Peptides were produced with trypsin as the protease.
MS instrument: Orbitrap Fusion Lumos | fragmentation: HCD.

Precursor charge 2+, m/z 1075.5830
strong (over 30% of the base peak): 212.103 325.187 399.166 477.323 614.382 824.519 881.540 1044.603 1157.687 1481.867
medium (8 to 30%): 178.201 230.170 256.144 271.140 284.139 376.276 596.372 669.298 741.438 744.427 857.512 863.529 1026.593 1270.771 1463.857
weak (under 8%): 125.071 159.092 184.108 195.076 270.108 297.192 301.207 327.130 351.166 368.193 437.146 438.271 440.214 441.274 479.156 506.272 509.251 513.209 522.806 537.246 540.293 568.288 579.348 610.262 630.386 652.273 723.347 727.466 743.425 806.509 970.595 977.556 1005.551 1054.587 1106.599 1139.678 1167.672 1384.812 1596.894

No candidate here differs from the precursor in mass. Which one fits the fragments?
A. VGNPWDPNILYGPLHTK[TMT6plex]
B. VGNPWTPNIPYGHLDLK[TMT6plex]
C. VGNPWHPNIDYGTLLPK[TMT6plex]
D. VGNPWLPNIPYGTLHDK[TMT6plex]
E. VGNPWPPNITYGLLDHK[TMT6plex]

A, peptide VGNPWDPNILYGPLHTK[TMT6plex]. Ion types: b and y; matched: 17 for A, 4 for B, 4 for C, 5 for D and 5 for E.

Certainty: 99%
Assignments:
- 159.092: Imm-W
- 184.108: int(NP-CO)
- 212.103: int(NP)
- 230.170: tag ion
- 256.144: int(PW-CO)
- 271.140: b3
- 284.139: int(PW)
- 325.187: int(PNI)
- 327.130: int(DPN)
- 351.166: b4-NH3
- 368.193: b4
- 376.276: y1
- 399.166: int(PWD)
- 438.271: int(PNIL)
- 440.214: int(DPNI)
- 477.323: y2
- 513.209: int(NPWD)
- 537.246: b5-NH3
- 579.348: y8 2+
- 596.372: y3-H2O
- 610.262: int(PWDPN)
- 614.382: y3
- 652.273: b6-NH3
- 669.298: b6
- 723.347: int(PWDPNI)
- 727.466: y4
- 741.438: y11 2+
- 806.509: y5-H2O
- 824.519: y5
- 863.529: y6-H2O
- 881.540: y6
- 1026.593: y7-H2O
- 1044.603: y7
- 1139.678: y8-H2O
- 1157.687: y8
- 1270.771: y9
- 1384.812: y10
- 1463.857: y11-H2O
- 1481.867: y11
- 1596.894: y12